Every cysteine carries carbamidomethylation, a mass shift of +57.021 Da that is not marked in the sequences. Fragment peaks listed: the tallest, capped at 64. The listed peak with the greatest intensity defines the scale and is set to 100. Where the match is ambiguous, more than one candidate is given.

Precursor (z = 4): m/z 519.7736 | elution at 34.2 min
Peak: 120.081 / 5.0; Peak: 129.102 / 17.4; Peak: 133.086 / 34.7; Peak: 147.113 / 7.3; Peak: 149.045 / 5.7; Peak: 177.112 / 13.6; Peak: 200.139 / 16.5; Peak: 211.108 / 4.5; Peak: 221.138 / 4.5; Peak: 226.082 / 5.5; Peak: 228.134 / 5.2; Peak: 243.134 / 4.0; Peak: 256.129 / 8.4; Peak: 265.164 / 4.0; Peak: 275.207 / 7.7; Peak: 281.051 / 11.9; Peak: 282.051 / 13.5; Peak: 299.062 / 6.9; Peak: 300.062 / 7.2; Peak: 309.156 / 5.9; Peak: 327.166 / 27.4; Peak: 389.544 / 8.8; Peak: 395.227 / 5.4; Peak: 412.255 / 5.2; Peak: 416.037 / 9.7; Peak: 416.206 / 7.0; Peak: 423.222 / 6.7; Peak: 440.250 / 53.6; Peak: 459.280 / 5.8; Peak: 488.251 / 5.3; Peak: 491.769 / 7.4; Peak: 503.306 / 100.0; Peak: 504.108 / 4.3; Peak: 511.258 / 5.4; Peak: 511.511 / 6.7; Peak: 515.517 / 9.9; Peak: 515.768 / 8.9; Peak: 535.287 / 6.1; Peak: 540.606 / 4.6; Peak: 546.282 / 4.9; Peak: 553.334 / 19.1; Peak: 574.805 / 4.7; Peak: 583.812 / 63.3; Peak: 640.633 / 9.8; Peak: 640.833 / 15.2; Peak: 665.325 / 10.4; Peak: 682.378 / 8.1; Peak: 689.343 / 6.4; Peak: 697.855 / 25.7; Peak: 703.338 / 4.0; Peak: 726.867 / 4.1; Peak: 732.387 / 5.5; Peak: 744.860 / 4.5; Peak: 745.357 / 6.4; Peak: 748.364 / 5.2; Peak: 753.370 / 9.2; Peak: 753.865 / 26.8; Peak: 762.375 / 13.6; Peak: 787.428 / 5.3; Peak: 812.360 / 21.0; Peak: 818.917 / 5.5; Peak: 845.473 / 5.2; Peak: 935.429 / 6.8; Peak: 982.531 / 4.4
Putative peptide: [+26.0157]-QTAIIENNPSHLEQAEKK
Confidence: 90%
PTMs: an acetaldehyde adduct on the N-terminus; Theoretical neutral mass: 2075.0647 Da; Bonds covered: 13 of 17; Residues whose order the peaks leave open: Q1-T2, E13-E16
Peak annotations:
Peak: 120.081 / 5.0 "?"; Peak: 129.102 / 17.4 "y1-H2O"; Peak: 133.086 / 34.7 "?"; Peak: 147.113 / 7.3 "y1"; Peak: 149.045 / 5.7 "?"; Peak: 177.112 / 13.6 "?"; Peak: 200.139 / 16.5 "?"; Peak: 211.108 / 4.5 "?"; Peak: 221.138 / 4.5 "?"; Peak: 226.082 / 5.5 "?"; Peak: 228.134 / 5.2 "a2"; Peak: 243.134 / 4.0 "int IE"; Peak: 256.129 / 8.4 "b2"; Peak: 265.164 / 4.0 "?"; Peak: 275.207 / 7.7 "y2"; Peak: 281.051 / 11.9 "?"; Peak: 282.051 / 13.5 "?"; Peak: 299.062 / 6.9 "?"; Peak: 300.062 / 7.2 "?"; Peak: 309.156 / 5.9 "b3-H2O"; Peak: 327.166 / 27.4 "b3"; Peak: 389.544 / 8.8 "y10^3"; Peak: 395.227 / 5.4 "?"; Peak: 412.255 / 5.2 "a4"; Peak: 416.037 / 9.7 "?"; Peak: 416.206 / 7.0 "?"; Peak: 423.222 / 6.7 "b4-NH3"; Peak: 440.250 / 53.6 "b4"; Peak: 459.280 / 5.8 "?"; Peak: 488.251 / 5.3 "?"; Peak: 491.769 / 7.4 "y8^2"; Peak: 503.306 / 100.0 "?"; Peak: 504.108 / 4.3 "?"; Peak: 511.258 / 5.4 "?"; Peak: 511.511 / 6.7 "?"; Peak: 515.517 / 9.9 "precursor-NH3^4"; Peak: 515.768 / 8.9 "precursor-NH3^4 iso1"; Peak: 535.287 / 6.1 "y9^2"; Peak: 540.606 / 4.6 "?"; Peak: 546.282 / 4.9 "y14^3"; Peak: 553.334 / 19.1 "b5"; Peak: 574.805 / 4.7 "y10-H2O^2"; Peak: 583.812 / 63.3 "y10^2"; Peak: 640.633 / 9.8 "?"; Peak: 640.833 / 15.2 "y11^2"; Peak: 665.325 / 10.4 "?"; Peak: 682.378 / 8.1 "b6"; Peak: 689.343 / 6.4 "y12-NH3^2"; Peak: 697.855 / 25.7 "y12^2"; Peak: 703.338 / 4.0 "?"; Peak: 726.867 / 4.1 "?"; Peak: 732.387 / 5.5 "y6"; Peak: 744.860 / 4.5 "?"; Peak: 745.357 / 6.4 "?"; Peak: 748.364 / 5.2 "?"; Peak: 753.370 / 9.2 "y13-H2O^2"; Peak: 753.865 / 26.8 "y13-NH3^2"; Peak: 762.375 / 13.6 "y13^2"; Peak: 787.428 / 5.3 "?"; Peak: 812.360 / 21.0 "?"; Peak: 818.917 / 5.5 "y14^2"; Peak: 845.473 / 5.2 "y7"; Peak: 935.429 / 6.8 "?"; Peak: 982.531 / 4.4 "y8"

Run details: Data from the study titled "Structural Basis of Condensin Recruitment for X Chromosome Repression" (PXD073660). The sample was sourced from Caenorhabditis elegans. Experimental condition: treatment: BS3 cross-linking; dose: 0.5 mM BS3; extract: in-gel trypsin digest of cross-linked bands. The digest was prepared with trypsin. Measurements were performed with Orbitrap Ascend as the instrument.